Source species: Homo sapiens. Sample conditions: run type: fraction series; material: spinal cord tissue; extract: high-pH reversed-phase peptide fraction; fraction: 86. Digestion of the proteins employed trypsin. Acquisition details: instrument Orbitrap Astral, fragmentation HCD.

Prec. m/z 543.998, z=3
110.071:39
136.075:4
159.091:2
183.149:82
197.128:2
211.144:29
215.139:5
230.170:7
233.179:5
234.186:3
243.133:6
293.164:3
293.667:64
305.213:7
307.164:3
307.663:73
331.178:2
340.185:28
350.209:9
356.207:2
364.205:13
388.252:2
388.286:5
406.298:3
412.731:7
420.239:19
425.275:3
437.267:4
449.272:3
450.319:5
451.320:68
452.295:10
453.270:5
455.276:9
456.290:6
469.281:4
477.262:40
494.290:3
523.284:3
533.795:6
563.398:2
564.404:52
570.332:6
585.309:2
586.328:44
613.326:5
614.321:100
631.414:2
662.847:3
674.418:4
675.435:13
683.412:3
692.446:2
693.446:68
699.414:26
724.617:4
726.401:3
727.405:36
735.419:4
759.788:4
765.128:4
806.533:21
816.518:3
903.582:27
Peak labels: 614.321 = b3 | 183.149 = internal LP-CO | 307.663 = b3^2 | 451.320 = y1 | 693.446 = y3 | 564.404 = y2 | 586.328 = a3 | 477.262 = b2 | 110.071 = H immonium | 727.405 = b4 | 211.144 = internal LP | 340.185 = internal PIE | 903.582 = y5 | 699.414 = a4 | 806.533 = y4 | 420.239 = b1 | 675.435 = y3-H2O | 364.205 = b4^2 | 452.295 = y5^2 | 412.731 = b5^2 | 305.213 = tag ion | 243.133 = internal IE | 533.795 = b7^2 | 453.270 = internal LPIE | 215.139 = internal IE-CO | 449.272 = a2
Putative peptide: [TMTpro]-DGHLPIEIK[TMTpro], probability 0.99
Modifications: a TMTpro tag on the N-terminus and a TMTpro tag on K9 | Explained intensity: 80% | Source protein: Nicotinamide phosphoribosyltransferase (NAMPT, P43490) | Residues: 109-117 | Observed mass: 1628.972 Da | Residues the ladder does not order: none